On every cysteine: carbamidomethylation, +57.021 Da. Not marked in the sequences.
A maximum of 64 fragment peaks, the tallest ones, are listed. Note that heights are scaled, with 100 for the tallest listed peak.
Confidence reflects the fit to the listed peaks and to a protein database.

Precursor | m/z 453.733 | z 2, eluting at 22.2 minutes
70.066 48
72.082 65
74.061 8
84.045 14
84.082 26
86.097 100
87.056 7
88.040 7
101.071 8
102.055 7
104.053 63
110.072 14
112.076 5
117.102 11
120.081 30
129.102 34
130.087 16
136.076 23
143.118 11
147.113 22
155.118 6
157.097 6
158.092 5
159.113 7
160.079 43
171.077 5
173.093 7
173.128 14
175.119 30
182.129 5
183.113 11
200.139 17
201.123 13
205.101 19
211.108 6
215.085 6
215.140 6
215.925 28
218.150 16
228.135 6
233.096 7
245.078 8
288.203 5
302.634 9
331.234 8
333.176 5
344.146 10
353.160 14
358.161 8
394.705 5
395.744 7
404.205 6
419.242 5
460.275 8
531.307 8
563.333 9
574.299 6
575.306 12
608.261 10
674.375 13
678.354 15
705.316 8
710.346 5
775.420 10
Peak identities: {"72.082": "imm(V)", "74.061": "imm(T)", "84.045": "imm(E-H2O)", "84.082": "imm(K-NH3)", "86.097": "imm(L/I)", "88.040": "imm(D)", "102.055": "imm(E)", "104.053": "imm(M)", "129.102": "y1-H2O", "130.087": "y1-NH3", "147.113": "y1", "200.139": "y2-H2O", "201.123": "y2-NH3", "205.101": "a2", "215.085": "b2-H2O", "218.150": "y2", "233.096": "b2", "331.234": "y3", "344.146": "int VDE", "358.161": "int DEL", "460.275": "y4", "575.306": "y5", "674.375": "y6", "775.420": "y7"}
Best hit: MTVDELAK (firm, 99%)
Elemental formula: C38H67N9O14S
Backbone bonds with an ion: 7 of 7
Source protein: Protein disulfide-isomerase (EmuJ_000094600, A0A087VY02)
Protein positions: 216-223
Organism: Echinococcus multilocularis

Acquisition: Material from Echinococcus multilocularis was analysed. Experimental condition: material: metacestode vesicle tissue; method: nanoLC C18, Q Exactive, data-dependent label-free. Proteolysis was carried out with trypsin. Which fragmentation method? HCD.